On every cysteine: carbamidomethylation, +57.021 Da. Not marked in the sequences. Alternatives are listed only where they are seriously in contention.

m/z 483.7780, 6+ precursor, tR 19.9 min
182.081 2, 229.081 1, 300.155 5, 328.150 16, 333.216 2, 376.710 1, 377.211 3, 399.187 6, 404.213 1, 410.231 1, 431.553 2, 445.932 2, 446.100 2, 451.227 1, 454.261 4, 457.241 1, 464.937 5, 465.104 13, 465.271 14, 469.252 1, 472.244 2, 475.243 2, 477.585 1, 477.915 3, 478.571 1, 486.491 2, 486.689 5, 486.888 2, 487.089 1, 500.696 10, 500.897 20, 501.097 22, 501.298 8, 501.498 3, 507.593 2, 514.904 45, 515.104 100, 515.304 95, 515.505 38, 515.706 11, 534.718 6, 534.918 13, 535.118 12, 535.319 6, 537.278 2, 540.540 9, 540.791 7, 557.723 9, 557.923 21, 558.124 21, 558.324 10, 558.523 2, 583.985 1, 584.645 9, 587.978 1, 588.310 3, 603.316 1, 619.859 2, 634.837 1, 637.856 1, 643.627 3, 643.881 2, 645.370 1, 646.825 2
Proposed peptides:
- (+42.01)-ADVAAPAPAKSPAAKKAAKAKKVATHPPY | 60%
- anything else | 40%
Neutral mass: 2896.624 Da
Fragment assignments: 182.081: y1, 229.081: b2, 300.155: a3, 328.150: b3, 399.187: b4, 464.937: y28^6+, 465.104: y28^6+ isotope, 465.271: y28^6+ 2nd isotope

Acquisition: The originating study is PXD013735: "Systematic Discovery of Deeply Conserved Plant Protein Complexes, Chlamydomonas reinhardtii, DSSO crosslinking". Sample source (organism): Chlamydomonas reinhardtii. Co-fractionation and crosslinking mass spectrometry to discover conserved protein complexes in Chlamydomonas reinhardtii. A native cell extract was separated by size exclusion chromatography. Each fraction was crosslinked with DSSO and digested with trypsin or chymotrypsin, and each digest was run twice. Conditions of this sample: run type: fraction series; strain: UTEX 90; material: whole-cell native extract; treatment: DSSO crosslinking (0.5 mM, 1 hour); extract: size exclusion chromatography fraction of native extract; fraction: SEC fraction 19. Digestion of the proteins employed chymotrypsin. Run on Orbitrap Fusion Lumos, fragmented with CID.